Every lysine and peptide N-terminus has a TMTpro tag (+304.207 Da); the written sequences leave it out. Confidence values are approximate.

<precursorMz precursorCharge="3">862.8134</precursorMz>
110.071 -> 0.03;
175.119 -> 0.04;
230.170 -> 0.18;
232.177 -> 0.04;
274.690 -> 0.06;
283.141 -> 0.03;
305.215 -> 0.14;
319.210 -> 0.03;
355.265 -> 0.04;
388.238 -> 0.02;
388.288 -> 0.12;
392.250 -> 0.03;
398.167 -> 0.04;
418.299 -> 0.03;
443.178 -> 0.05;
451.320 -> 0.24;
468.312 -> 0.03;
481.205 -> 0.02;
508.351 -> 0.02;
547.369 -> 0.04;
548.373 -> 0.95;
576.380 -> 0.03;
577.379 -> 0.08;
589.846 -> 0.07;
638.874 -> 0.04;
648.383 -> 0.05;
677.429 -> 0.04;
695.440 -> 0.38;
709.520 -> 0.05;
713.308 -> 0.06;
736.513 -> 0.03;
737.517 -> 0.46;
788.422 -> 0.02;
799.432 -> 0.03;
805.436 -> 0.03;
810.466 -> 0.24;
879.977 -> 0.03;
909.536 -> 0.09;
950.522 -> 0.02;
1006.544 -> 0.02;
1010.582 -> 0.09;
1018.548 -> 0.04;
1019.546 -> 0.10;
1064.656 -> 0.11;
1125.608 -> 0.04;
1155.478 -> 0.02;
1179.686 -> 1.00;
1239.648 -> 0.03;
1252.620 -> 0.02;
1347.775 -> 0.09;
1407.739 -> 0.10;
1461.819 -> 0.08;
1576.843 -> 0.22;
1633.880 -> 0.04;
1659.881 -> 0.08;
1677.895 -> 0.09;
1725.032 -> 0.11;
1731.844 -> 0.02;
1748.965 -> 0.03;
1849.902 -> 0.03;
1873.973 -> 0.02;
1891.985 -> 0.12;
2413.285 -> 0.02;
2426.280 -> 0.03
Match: KPTEDPANDTVDFPK
Estimated probability: 99%
Molecular formula: C97[13C]21H187N21[15N]6O36
Calculated mass: 2585.4159 Da
Precursor mass error: +1.0 ppm
Share of listed intensity explained: 76%
Bonds covered: 13 of 14
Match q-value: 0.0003
Neutral mass: 2585.418 Da
Assignments: 1179.686: b_5, 548.373: y_2, 737.517: b_1, 695.440: y_3, 451.320: y_1, 810.466: y_4, 1576.843: b_9, 305.215: intact tag, 1891.985: b_12, 1064.656: b_4, 1407.739: y_10, 1347.775: b_7, 909.536: y_5, 1010.582: y_6, 1677.895: b_10, 1461.819: b_8, 1659.881: b_10-H2O, 274.690: y_2^2, 709.520: a_1, 443.178: internal PTED, 1125.608: y_7, 398.167: internal DPAN, 638.874: b_6^2, 677.429: y_3-H2O, 1239.648: y_8, 468.312: b_3^2, 283.141: internal PAN, 1849.902: y_14, 879.977: b_11-H2O^2, 1873.973: b_12-H2O

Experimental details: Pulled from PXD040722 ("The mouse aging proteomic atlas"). Derived from Mus musculus. Sample conditions: strain: C57BL/6J; genotype: wild type; mixed in run: ages 6, 15, 24 and 30 months. Cleavage enzyme: trypsin. Note that the instrument was Orbitrap Fusion Lumos.